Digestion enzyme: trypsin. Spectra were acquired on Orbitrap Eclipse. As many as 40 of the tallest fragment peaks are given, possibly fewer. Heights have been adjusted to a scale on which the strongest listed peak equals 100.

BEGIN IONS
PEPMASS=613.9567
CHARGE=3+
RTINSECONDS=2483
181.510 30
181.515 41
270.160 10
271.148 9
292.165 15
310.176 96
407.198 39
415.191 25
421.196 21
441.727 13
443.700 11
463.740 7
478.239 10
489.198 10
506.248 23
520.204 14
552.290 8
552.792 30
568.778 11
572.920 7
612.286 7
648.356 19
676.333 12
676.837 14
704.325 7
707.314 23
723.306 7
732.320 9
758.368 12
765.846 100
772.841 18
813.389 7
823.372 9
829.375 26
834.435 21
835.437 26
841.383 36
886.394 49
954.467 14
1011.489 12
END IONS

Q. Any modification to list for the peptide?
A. Yes, cyclisation to pyroglutamate on the N-terminus.

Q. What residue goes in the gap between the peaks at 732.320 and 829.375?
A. A residue mass of 97.053, that of proline (P), matches the observed gap of 97.055.

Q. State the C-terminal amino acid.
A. Lysine [K].

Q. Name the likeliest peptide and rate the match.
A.
1. (-17.03)-QDVYKSHLGPGSYDYK (prob. 99%)

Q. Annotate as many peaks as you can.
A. y2-H2O 292.165, y2 310.176, y7(2+) 415.191, b7(2+) 421.196, y8(2+) 443.700, b4 489.198, b9(2+) 506.248, internal-PGSYD 520.204, y10(2+) 568.778, y11(2+) 612.286, y12(2+) 676.333, y12(2+) isotope 676.837, b6 704.325, y6 732.320, b14(2+) 765.846, a7 813.389, b7-H2O 823.372, y7 829.375, b7 841.383, y8 886.394, b8 954.467, b9 1011.489

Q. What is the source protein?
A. Uncharacterized protein (CHLRE_12g496100v5, A8JGP1), residues 187 to 202.